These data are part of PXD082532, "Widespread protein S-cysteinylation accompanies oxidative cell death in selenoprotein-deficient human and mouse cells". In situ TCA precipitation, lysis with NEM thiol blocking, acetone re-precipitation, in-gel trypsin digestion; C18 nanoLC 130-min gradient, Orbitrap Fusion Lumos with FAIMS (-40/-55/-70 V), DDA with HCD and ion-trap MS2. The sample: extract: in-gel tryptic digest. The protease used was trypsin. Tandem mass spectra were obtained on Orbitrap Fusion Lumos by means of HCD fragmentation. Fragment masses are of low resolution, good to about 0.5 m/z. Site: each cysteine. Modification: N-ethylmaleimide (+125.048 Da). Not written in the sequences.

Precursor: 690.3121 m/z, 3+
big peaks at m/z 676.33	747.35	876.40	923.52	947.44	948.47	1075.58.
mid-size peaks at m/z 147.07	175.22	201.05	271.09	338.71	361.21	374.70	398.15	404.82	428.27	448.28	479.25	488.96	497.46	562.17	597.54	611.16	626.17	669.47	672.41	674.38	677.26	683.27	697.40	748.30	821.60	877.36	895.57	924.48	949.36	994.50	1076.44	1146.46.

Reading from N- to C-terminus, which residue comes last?
R (arginine).

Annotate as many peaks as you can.
175.22 = y1 | 361.21 = y3 | 448.28 = y4 | 676.33 = y5 | 338.71 = y5^2+ | 747.35 = y6 | 876.40 = y7 | 947.44 = y8 | 1075.58 = y9 | 1146.46 = y10 | 821.60 = y15^2+ | 428.27 = b4 | 923.52 = b9 | 994.50 = b10 | 562.17 = b11^2+ | 597.54 = b12^2+ | 488.96 = b10-18^2+ | 697.40 = b7 or b14^2+ | 677.26 = y5 isotope | 748.30 = y6 isotope | 877.36 = y7 isotope | 924.48 = b9 isotope | 948.47 = y8 isotope | 1076.44 = y9 isotope

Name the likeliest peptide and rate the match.
IKADPDGPEAQAEACSGER
Assignment confidence: 99%